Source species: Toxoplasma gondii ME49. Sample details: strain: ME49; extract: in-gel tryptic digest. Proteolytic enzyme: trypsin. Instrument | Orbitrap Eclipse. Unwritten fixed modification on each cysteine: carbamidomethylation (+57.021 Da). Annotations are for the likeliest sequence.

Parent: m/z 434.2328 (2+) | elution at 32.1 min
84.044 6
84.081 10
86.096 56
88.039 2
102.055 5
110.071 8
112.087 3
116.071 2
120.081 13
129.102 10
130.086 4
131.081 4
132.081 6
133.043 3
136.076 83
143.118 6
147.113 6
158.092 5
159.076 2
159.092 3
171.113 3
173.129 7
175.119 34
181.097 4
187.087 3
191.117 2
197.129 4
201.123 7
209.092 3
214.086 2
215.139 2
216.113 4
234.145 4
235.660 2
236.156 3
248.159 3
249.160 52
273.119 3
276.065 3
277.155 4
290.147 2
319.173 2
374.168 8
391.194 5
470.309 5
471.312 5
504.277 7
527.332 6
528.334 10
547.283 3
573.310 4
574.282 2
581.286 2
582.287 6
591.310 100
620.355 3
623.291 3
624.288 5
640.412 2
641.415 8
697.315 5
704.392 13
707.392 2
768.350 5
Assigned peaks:
591.31	y5
136.08	Imm-Y
86.10	Imm-L/I
249.16	a2
175.12	y1
704.39	y6
374.17	y3-NH3
504.28	y4
173.13	IS-CO internal
201.12	IS internal
158.09	y1-NH3
391.19	y3
277.16	b2
197.13	LT-H2O internal
273.12	y2-NH3
112.09	Imm-R-NH3
215.14	LT internal
574.28	y5-NH3
290.15	y2
88.04	Imm-D
Peptide: YISLTDR (confidence 99%)
Matched intensity: 67% | Bond coverage: 6 of 6 | Organism: Toxoplasma gondii | Residues the ladder does not order: none